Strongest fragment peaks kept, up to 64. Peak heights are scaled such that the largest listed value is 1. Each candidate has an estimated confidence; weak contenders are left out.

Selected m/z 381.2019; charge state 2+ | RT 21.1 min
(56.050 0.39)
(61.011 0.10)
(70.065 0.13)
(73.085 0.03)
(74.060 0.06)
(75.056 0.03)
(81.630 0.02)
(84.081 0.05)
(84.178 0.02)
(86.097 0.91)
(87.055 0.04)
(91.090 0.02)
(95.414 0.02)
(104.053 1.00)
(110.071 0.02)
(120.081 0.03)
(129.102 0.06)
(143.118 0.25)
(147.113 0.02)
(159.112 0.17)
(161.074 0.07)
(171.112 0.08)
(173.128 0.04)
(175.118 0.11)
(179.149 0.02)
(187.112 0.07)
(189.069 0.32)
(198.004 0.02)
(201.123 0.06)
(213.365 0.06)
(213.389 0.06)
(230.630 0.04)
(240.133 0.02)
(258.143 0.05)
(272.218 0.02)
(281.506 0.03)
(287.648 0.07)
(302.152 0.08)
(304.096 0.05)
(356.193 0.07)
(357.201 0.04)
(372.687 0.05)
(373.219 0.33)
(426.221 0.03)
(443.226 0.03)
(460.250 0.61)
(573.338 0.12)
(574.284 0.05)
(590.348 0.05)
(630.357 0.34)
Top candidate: MGISPTR (prob. 0.99)
Modified residues: none
Theoretical neutral mass: 760.3902 Da
Matched intensity: 75%
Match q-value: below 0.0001
Stretches of unproven order: P5-T6
Labelled peaks: imm. M (104.053) | imm. L/I (86.097) | y4 (460.250) | y6 (630.357) | y3 (373.219) | b2 (189.069) | int. GI-28 (143.118) | imm. P (70.065) | y5 (573.338) | y1 (175.118) | b3 (302.152) | int. GI (171.112) | y3-17 (356.193) | a2 (161.074) | imm. T (74.060) | int. IS (201.123) | int. GIS (258.143) | precursor-17^2 (372.687) | y4^2 (230.630) | int. IS-28 (173.128) | y4-17 (443.226) | int. GIS-18 (240.133)

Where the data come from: Organism: Maribacter sp. MAR_2009_72. The sample: strain: MAR_2009_72 (DSM 29384); material: cells; medium: HaHa_100V with 0.3 g/L casamino acids; treatment: galactose; dose: 2 g/L; time: harvest at OD600 0.25. For digestion, trypsin was used. Instrument = Q Exactive HF; fragmentation = HCD.